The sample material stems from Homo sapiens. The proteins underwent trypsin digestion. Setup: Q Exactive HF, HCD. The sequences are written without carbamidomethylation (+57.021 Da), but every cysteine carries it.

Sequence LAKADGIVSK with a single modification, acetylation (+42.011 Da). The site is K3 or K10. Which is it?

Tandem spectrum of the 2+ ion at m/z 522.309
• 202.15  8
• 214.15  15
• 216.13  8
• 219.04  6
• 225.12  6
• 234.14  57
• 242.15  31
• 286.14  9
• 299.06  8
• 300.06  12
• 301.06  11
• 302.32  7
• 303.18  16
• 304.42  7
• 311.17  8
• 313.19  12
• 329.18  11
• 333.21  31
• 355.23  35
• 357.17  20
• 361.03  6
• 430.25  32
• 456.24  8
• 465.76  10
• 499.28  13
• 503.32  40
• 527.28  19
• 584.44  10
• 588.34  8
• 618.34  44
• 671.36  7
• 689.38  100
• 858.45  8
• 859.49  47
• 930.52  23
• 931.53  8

The modification resides on K3; written in full, LAK(ac)ADGIVSK. It is K3, and not K10, that fits y2 at 234.14, y6 at 618.34 and y7 at 689.38.

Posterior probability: 99%
Assignments: 689.38 (y7); 234.14 (y2); 859.49 (y8); 618.34 (y6); 503.32 (y5); 355.23 (b3); 430.25 (y8^2); 333.21 (y3); 242.15 (int. AK(ac)); 930.52 (y9); 357.17 (int. K(ac)AD); 214.15 (int. AK(ac)-28); 313.19 (int. AK(ac)A); 465.76 (y9^2); 286.14 (int. DGI); 216.13 (y2-18); 671.36 (y7-18)